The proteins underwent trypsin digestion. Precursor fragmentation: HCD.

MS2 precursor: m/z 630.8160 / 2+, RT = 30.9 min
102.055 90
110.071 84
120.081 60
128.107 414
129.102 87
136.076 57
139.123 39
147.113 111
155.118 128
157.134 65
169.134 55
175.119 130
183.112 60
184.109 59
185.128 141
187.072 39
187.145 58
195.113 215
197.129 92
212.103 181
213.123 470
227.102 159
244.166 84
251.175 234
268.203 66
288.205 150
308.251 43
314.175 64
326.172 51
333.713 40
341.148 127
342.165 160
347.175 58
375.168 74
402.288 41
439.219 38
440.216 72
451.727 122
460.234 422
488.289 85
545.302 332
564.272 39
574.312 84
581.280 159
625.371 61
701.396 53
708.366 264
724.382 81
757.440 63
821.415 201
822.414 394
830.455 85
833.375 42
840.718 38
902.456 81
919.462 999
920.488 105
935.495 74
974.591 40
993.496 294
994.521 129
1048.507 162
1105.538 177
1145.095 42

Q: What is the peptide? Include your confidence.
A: {"(ac)-LGEPNYGAEIR": "99%"}

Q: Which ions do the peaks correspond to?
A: y1 +R at 175.119, y2 +I at 288.205, y4 +AE at 488.289, y5 +G at 545.302, y6 +Y at 708.366, y7 +N at 822.414, y8 +P at 919.462, y8(2+) at 460.234, y9 +E at 1048.507, y10 +G at 1105.538, b2 +(ac)-LG at 213.123, b3 +E at 342.165, b4 +P at 439.219, y8-NH3(2+) at 451.727, b2-H2O at 195.113, a1 at 128.107, a2 at 185.128, a3 at 314.175, internal-PN-CO at 184.109, internal-GE at 187.072, internal-PN at 212.103, internal-EP at 227.102, internal-EPN at 341.148, internal-PNY at 375.168, imm. E at 102.055, imm. Y at 136.076